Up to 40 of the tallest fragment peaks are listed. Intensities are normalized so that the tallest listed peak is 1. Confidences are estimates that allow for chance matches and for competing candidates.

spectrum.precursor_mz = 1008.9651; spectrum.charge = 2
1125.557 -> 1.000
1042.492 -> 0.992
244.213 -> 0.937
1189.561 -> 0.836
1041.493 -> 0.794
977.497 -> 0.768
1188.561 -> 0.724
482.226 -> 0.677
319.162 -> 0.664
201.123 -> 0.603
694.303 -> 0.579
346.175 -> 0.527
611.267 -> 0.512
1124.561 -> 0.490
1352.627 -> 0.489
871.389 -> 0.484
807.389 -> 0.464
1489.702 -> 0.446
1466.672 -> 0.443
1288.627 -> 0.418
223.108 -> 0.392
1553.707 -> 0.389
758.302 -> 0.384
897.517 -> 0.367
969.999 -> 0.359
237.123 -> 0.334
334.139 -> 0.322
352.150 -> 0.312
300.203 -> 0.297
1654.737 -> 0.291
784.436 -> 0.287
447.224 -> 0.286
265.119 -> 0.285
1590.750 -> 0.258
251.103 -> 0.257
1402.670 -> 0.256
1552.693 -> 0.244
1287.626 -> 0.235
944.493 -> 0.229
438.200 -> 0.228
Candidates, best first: {"ISYTSNYFGLLM(ox)EYGDK": 0.99}
PTMs: oxidation on M12
Formula: C92H133N19O30S
Calculated mass: 2015.9186 Da
Matched intensity: 60%
Bonds covered: 9 of 16
Organism: Entamoeba histolytica
Peaks accounted for:
201.123,b2
319.162,y3
334.139,SYT-H2O internal
346.175,b3-H2O
352.150,SYT internal
447.224,b4-H2O
482.226,y4
611.267,y5
694.303,y6-CH4SO
758.302,y6
807.389,y7-CH4SO
871.389,y7
977.497,y9-CH4SO
1041.493,y9
1042.492,y9 isotope
1124.561,y10-CH4SO
1188.561,y10
1189.561,y10 isotope
1287.626,y11-CH4SO
1552.693,y13
1553.707,y13 isotope

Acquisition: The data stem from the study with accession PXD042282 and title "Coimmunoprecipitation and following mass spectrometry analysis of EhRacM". Organism of origin: Entamoeba histolytica HM-1:IMSS. Digested with trypsin. Which instrument? Orbitrap Fusion Lumos.